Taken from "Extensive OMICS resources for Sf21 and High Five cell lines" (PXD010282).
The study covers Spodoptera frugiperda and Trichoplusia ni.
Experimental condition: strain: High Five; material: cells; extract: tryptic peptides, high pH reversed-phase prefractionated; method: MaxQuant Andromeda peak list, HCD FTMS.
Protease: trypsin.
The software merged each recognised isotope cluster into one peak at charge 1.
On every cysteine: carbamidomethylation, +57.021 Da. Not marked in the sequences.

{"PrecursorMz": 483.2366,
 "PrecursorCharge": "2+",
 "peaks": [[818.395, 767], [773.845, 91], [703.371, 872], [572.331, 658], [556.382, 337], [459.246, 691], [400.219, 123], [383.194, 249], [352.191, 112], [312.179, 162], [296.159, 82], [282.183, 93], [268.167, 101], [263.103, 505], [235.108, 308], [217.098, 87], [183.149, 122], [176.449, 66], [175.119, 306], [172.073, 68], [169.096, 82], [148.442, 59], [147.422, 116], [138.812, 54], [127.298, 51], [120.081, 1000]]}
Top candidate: FDMLFHR, probability 99%
PTMs: none
Precursor error: -0.3 ppm
Share of listed intensity explained: 75%
Bonds covered: 6 of 6
Observed mass: 964.459 Da
Annotation: 120.081 = imm. F; 175.119 = y1+; 235.108 = a2+; 263.103 = b2+; 312.179 = y2+; 352.191 = y5++; 459.246 = y3+; 572.331 = y4+; 703.371 = y5+; 818.395 = y6+